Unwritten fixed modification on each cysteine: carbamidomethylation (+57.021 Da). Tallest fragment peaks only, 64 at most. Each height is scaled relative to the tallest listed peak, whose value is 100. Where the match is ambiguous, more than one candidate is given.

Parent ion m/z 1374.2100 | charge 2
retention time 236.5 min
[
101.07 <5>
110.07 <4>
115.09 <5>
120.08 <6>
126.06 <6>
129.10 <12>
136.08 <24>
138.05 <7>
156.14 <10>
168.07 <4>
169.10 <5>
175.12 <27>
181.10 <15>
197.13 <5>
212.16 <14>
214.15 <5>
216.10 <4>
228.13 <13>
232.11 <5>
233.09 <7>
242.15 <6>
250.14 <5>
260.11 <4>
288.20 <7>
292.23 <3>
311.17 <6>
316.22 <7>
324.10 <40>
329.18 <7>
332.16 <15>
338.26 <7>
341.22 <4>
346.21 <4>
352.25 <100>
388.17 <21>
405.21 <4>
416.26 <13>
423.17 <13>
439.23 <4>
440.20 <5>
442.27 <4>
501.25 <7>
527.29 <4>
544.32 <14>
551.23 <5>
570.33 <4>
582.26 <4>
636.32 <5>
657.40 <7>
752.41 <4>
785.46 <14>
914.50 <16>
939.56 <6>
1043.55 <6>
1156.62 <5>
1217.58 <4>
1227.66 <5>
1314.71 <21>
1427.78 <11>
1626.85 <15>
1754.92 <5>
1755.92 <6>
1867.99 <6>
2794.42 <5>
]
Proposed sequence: YCVQLSQIQAQISALEEQLQQIR at M+1
Confidence: 0.60
Close rivals: YCVQLSQ(deam)IQAQISALEEQLQQIR 0.20; YCVQLSQIQ(deam)AQISALEEQLQQIR 0.10
Source protein: Keratin, type I cytoskeletal 10 (KRT10, P13645)
Protein positions: 400-422
Taxon: Homo sapiens
Measured neutral mass: 2746.405 Da (M+1 peak)
Ion assignments, taking the likeliest candidate: 324.10 b2 | 175.12 y1 | 136.08 imm Y | 1314.71 y11 | 914.50 y7 | 1626.85 y14 | 785.46 y6 | 544.32 y4 | 416.26 y3 | 228.13 VQ internal | 423.17 b3 | 1427.78 y12 | 501.25 CVQL internal | 288.20 y2 | 657.40 y5 | 242.15 QL internal | 1043.55 y8 | 1755.92 y15 13C | 1867.99 y16 | 214.15 QL-CO internal | 1156.62 y9 | 1227.66 y10 | 551.23 b4 | 1754.92 y15 | 101.07 imm Q | 232.11 CV-CO internal | 341.22 VQL internal | 260.11 CV internal | 527.29 y4-NH3 | 216.10 SQ internal

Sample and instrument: The sample material stems from Homo sapiens. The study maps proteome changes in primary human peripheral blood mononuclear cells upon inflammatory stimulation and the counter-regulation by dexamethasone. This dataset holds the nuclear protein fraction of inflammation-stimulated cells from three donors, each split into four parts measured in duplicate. The protein sample was treated with trypsin for digestion. The data were collected using HCD fragmentation.